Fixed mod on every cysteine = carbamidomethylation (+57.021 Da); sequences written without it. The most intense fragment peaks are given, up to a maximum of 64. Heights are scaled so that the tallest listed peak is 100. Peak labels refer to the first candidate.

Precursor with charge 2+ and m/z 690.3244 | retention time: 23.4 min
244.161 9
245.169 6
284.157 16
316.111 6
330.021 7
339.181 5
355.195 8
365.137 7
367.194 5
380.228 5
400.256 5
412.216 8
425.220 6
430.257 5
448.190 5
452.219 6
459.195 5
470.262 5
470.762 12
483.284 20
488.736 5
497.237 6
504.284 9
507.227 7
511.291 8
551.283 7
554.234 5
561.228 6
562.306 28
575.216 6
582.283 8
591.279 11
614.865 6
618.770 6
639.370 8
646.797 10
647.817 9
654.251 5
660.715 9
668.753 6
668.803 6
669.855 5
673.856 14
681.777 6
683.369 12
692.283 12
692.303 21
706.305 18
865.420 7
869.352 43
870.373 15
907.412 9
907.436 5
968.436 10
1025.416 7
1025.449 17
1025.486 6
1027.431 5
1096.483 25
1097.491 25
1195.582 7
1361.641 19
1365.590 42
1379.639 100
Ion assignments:
* 591.279 = y5
* 706.305 = y6
* 869.352 = y7
* 968.436 = y8
* 1025.449 = y9
* 1096.483 = y10
* 1195.582 = y11
* 646.797 = y12²⁺
* 284.157 = b3
* 355.195 = b4
* 412.216 = b5
* 511.291 = b6
* 1379.639 = prec
* 316.111 = AED internal
* 1097.491 = y10 M+1
Candidate: SPVAGVYDTAEDR (0.99)
Mods: none; Chemical formula: C58H90N16O23; Calculated mass: 1378.6365 Da; Bond coverage: 8 of 12; Protein: HerA helicase-related ATPase (CCNA_00088, A0A0H3C2P9); Location: 405-417; Observed mass: 1378.634 Da; Cleavage: one end was not made by the enzyme

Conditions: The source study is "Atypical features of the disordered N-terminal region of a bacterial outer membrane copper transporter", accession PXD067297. The origin of the sample is Caulobacter vibrioides NA1000. Experimental condition: strain: NA1000; medium: PYE. The proteins underwent trypsin digestion. MS used: timsTOF Pro.